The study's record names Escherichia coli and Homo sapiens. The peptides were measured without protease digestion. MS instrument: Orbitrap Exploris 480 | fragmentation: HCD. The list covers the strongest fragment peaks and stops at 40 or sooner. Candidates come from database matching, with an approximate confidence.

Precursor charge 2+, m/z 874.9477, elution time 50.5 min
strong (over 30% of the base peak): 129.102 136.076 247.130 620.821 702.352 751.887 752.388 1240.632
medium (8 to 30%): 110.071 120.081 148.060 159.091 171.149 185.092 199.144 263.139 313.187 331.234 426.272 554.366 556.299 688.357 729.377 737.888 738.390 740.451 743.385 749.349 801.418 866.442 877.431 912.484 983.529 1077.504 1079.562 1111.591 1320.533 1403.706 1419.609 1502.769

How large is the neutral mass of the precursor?
In daltons, 1747.881, from (m/z − 1.00728) × 2.

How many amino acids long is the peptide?
16 amino acid residues.

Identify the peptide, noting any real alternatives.
PSKIKWGDAGAEYVVE [high]

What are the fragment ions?
b13(2+) at 702.352, b14(2+) iso1 at 752.388, b14(2+) at 751.887, b12(2+) at 620.821, imm. Y at 136.076, y2 at 247.130, b12 at 1240.632, b13 at 1403.706, b14 at 1502.769, b4 at 426.272, b3 at 313.187, internal VV at 199.144, b15(2+) at 801.418, b11 at 1111.591, b2 at 185.092, y1 at 148.060, b6 at 740.451, b9 at 983.529, b11(2+) at 556.299, imm. W at 159.091, internal YV at 263.139, b5 at 554.366, b8 at 912.484, p-17(2+) at 866.442, internal VV-28 at 171.149

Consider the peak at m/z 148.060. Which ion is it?
m/z 148.060 represents y1, namely the last residue (E), charge 1+.